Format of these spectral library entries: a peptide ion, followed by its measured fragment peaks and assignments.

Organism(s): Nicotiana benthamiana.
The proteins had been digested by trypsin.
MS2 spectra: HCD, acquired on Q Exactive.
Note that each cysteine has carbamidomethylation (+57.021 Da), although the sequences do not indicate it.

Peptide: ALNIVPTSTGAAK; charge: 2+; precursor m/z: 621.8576
157.133 [151] (a(2))
171.112 [23]
173.128 [28]
175.119 [83]
183.112 [48]
185.128 [128] (b(2))
199.071 [30]
200.139 [122] (y(2)-H2O)
201.123 [25] (y(2)-NH3)
215.138 [27]
217.081 [24]
227.103 [22]
228.134 [153] (internal LN)
246.156 [24]
254.150 [39]
265.118 [32]
270.109 [36]
282.144 [26] (b(3)-NH3)
293.114 [22]
299.171 [436] (b(3))
327.202 [50] (internal NIV)
346.209 [24] (y(4))
367.234 [27]
384.260 [148] (a(4))
398.239 [71]
412.255 [174] (b(4))
447.257 [41] (y(5))
466.301 [62]
483.332 [27] (a(5))
497.237 [21]
503.268 [21]
511.325 [43] (b(5))
515.249 [40] (internal PTSTGA)
534.289 [34] (y(6))
558.241 [36]
560.280 [94]
568.274 [22]
586.282 [30]
590.793 [33]
591.270 [23]
600.273 [43]
604.293 [28]
607.287 [33]
613.276 [45]
635.337 [32] (y(7))
658.341 [97]
701.411 [27]
702.418 [35]
714.379 [56] (y(8)-H2O)
715.355 [72] (y(8)-NH3)
732.387 [999] (y(8))
769.372 [38]
785.897 [21]
786.415 [23]
787.382 [58]
822.404 [31]
830.454 [22]
831.455 [390] (y(9))
843.419 [22]
900.461 [23]
944.538 [66] (y(10))
957.489 [62]
1028.531 [38]
1058.582 [77] (y(11))
Match probability: 0.99

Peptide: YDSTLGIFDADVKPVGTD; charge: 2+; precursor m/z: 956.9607
159.091 [181]
171.113 [157] (internal LG)
175.118 [219]
197.128 [143] (internal PV)
215.138 [136] (internal TL)
228.133 [116]
251.102 [142] (a(2))
272.161 [108] (internal TLG)
279.097 [622] (b(2))
284.161 [141]
286.103 [125]
302.098 [142] (internal DAD)
325.223 [117] (internal VKP)
327.166 [126]
333.191 [181]
348.119 [241] (b(3)-H2O)
359.197 [120]
366.129 [236] (b(3))
392.181 [164]
399.186 [126]
401.168 [207] (internal DADV)
403.232 [111]
431.158 [231]
449.162 [648] (b(4)-H2O)
459.268 [192]
483.293 [122]
488.235 [869] (y(5))
517.229 [132]
520.241 [117]
548.236 [366]
562.250 [166] (b(5)-H2O)
586.794 [106]
601.262 [157]
616.329 [632] (y(6))
619.271 [301] (b(6)-H2O)
637.289 [185] (b(6))
690.345 [137]
700.415 [159]
714.343 [122]
715.404 [379] (y(7))
718.343 [234]
732.343 [105]
759.370 [121]
799.477 [179]
830.429 [171] (y(8))
847.446 [170]
893.429 [153]
900.522 [160]
901.474 [218] (y(9))
1016.499 [367] (y(10))
1028.584 [133]
1070.549 [120]
1143.608 [206]
1146.561 [103]
1163.555 [999] (y(11))
1171.589 [208]
1172.591 [212]
1184.635 [163]
1242.657 [156]
1276.643 [173] (y(12))
1278.656 [174]
1283.707 [162]
1333.665 [834] (y(13))
1446.748 [174] (y(14))
Match probability: 0.99

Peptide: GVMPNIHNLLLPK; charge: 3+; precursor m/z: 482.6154
153.102 [72]
157.097 [224] (b(2))
159.091 [51]
169.133 [49]
171.112 [118]
175.119 [158]
181.096 [67]
200.139 [134]
204.135 [94]
212.102 [219]
213.086 [50]
226.154 [195] (y(2)-H2O)
228.134 [105]
235.118 [103]
235.143 [64]
243.115 [66]
244.165 [999] (y(2))
270.180 [119]
280.165 [143]
325.187 [88] (internal PNI)
343.143 [53] (internal MPN)
357.248 [97] (y(3))
392.194 [136]
393.189 [107]
396.236 [76]
417.762 [73] (y(7)^2)
453.252 [50]
462.293 [67]
478.275 [82] (internal IHNL)
505.280 [66]
537.317 [74]
541.322 [51]
576.289 [89] (internal PNIHN)
579.852 [366] (y(10)^2)
591.362 [166]
593.342 [203]
594.343 [318]
645.372 [95] (y(11)^2)
648.354 [72]
650.389 [64]
654.405 [80]
683.361 [49]
689.374 [136] (internal PNIHNL)
692.407 [156]
693.410 [317]
697.465 [86] (y(6))
702.374 [75]
707.329 [49]
712.363 [57]
777.391 [90]
792.483 [94]
802.455 [224]
818.487 [58]
820.416 [66]
831.494 [79]
834.517 [194] (y(7))
848.498 [75]
849.499 [371]
898.515 [58]
915.542 [224]
933.494 [93]
947.609 [77] (y(8))
1046.574 [80]
1061.658 [79]
Match probability: 0.99